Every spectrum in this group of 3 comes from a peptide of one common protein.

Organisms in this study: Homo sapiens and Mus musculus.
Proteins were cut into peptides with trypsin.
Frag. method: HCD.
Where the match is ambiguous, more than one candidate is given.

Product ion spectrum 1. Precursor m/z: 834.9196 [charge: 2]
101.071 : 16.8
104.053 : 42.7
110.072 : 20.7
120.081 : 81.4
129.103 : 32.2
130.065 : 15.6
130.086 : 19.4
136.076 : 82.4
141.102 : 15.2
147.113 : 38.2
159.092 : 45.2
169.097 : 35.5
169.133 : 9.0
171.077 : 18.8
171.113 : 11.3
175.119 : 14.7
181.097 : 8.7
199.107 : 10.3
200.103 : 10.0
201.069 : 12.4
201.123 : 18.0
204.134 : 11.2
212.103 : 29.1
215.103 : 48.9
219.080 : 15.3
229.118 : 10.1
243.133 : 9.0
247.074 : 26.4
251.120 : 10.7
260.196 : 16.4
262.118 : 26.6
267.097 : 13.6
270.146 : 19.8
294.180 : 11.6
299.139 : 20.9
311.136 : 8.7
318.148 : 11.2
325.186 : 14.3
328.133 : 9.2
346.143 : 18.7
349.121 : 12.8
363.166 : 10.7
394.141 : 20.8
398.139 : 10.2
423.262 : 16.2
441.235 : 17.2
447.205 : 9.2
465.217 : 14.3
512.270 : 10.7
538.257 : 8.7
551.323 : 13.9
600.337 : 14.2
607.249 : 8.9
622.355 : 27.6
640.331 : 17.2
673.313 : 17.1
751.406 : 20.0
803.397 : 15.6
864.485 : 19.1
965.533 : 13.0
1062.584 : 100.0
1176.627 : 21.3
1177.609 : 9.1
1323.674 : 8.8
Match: VN[+0.9840]MFNPTLEAQYIK
Confidence: 0.98
Close rivals: -
Fragment matches:
| m/z | ion |
|---|---|
| 1062.584 | y9 |
| 136.076 | immonium Y |
| 120.081 | immonium F |
| 215.103 | b2 |
| 104.053 | immonium M |
| 147.113 | y1 |
| 129.103 | y1-H2O |
| 212.103 | int(NP) |
| 622.355 | y5 |
| 262.118 | int(FN) |
| 247.074 | int(N[+0.9840]M) |
| 1176.627 | y10 |
| 394.141 | int(N[+0.9840]MF) |
| 751.406 | y6 |
| 130.086 | y1-NH3 |
| 864.485 | y7 |
| 346.143 | b3 |
| 441.235 | int(PTLE) |
| 640.331 | int(PTLEAQ) |
| 101.071 | immonium Q |
| 260.196 | y2 |
| 423.262 | y3 |
| 219.080 | int(N[+0.9840]M-CO) |
| 551.323 | y4 |
| 965.533 | y8 |
| 171.113 | int(PT-CO) |
| 318.148 | a3 |
| 363.166 | int(AQY) |
| 512.270 | int(PTLEA) |
| 199.107 | int(PT) |
| 200.103 | int(AQ) |
| 328.133 | b3-H2O |
| 243.133 | int(LE) |
| 607.249 | b5 |
| 181.097 | int(PT-H2O) |

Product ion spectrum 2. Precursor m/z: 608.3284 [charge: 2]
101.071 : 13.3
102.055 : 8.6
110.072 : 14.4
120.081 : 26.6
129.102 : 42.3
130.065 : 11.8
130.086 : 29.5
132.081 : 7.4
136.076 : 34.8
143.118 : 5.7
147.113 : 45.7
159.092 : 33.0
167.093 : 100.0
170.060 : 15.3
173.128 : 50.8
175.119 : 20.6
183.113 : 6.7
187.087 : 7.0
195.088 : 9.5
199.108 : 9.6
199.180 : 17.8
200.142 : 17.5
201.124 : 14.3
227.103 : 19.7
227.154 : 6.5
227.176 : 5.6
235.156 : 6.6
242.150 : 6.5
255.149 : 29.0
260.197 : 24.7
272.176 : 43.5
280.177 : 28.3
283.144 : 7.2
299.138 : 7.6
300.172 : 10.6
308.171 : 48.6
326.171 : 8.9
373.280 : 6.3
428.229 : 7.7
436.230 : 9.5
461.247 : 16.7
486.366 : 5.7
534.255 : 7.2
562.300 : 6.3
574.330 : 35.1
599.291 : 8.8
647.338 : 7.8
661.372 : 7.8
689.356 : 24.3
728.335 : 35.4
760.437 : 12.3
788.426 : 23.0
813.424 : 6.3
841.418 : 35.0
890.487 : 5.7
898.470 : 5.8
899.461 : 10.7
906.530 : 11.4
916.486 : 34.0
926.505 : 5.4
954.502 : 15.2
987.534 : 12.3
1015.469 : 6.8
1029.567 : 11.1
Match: WLQVDLGTQR
Confidence: 0.99
Close rivals: -
Fragment matches:
| m/z | ion |
|---|---|
| 272.176 | a2 |
| 574.330 | y5 |
| 916.486 | y8 |
| 159.092 | immonium W |
| 689.356 | y6 |
| 788.426 | y7 |
| 175.119 | y1 |
| 461.247 | y4 |
| 101.071 | immonium Q |
| 1029.567 | y9 |
| 899.461 | y8-NH3 |
| 300.172 | b2 |
| 428.229 | b3 |
| 898.470 | y8-H2O |

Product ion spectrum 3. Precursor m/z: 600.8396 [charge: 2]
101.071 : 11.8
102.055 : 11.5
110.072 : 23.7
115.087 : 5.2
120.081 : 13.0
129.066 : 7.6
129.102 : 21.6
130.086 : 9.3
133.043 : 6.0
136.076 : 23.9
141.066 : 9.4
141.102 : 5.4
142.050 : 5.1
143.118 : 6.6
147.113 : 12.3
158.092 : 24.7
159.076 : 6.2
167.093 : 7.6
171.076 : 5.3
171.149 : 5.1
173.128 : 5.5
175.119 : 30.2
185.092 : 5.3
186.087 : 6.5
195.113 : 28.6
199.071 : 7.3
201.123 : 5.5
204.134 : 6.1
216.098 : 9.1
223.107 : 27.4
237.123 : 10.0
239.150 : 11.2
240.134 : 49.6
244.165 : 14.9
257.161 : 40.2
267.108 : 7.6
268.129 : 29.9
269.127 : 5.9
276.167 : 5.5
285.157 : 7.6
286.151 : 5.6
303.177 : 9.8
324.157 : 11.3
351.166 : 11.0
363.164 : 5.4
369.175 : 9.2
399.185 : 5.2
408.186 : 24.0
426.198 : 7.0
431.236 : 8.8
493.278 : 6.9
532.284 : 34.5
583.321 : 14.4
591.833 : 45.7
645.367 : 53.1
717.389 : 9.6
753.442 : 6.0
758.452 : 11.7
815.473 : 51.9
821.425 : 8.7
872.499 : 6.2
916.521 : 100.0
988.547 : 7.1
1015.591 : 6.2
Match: [+57.0215]-QVTGIITQGAR
Confidence: 0.85
Close rivals: -
Fragment matches:
| m/z | ion |
|---|---|
| 916.521 | y9 |
| 645.367 | y6 |
| 815.473 | y8 |
| 591.833 | parent-H2O++ |
| 257.161 | a2 |
| 532.284 | y5 |
| 175.119 | y1 |
| 268.129 | b2-NH3 |
| 158.092 | a1 |
| 101.071 | immonium Q |
| 758.452 | y7 |
| 303.177 | y3 |
| 141.066 | int(TG-H2O) |
| 369.175 | b3-NH3 |
| 431.236 | y4 |
| 285.157 | b2 |
| 129.066 | int(GA) |
| 426.198 | b4-NH3 |
| 186.087 | b1 |
| 159.076 | int(TG) |
| 1015.591 | y10 |
| 286.151 | y3-NH3 |
| 173.128 | int(VT-CO) |
| 201.123 | int(VT) |

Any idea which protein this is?
Lactadherin (Mfge8, P21956, Mus musculus).

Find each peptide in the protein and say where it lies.
VNMFNPTLEAQYIK (271-284), WLQVDLGTQR (366-375), QVTGIITQGAR (376-386).

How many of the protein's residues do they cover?
The coverage comes to 35 of 463 residues, or 8%.